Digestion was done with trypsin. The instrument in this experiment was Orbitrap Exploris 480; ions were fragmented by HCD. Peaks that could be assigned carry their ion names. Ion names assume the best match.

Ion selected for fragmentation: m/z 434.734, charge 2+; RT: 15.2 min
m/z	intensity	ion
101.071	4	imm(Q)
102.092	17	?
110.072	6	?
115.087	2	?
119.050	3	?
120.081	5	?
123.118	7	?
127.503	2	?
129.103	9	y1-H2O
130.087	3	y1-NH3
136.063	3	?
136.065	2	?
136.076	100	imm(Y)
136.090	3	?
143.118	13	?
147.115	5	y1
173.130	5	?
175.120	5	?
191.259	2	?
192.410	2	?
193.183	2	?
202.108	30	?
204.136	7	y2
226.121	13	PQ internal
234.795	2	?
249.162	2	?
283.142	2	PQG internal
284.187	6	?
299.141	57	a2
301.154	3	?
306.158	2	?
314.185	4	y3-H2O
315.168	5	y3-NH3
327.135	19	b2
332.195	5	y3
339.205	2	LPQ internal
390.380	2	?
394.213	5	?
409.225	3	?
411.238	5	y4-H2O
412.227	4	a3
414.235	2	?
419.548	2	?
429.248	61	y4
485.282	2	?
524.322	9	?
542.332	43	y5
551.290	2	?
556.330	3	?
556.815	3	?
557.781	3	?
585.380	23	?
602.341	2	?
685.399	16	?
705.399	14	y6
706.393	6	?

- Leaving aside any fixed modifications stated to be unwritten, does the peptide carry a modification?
  None to report.

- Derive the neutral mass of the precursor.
  It comes to 867.453 Da, via (m/z − 1.00728) × 2.

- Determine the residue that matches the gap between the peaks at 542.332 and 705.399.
  Delta = 163.067; match: tyrosine (Y) (residue mass 163.063).

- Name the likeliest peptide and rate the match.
  YYLPQGK (prob. 99%)

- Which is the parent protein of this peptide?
  Chitin deacetylase (C3Y92_16250, A0A4P6HTD0, Solidesulfovibrio carbinolicus), residues 375 to 381.

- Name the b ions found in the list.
  b2.

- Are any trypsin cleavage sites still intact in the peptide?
  No missed cleavages.

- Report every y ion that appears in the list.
  y1, y2, y3, y4, y5 and y6.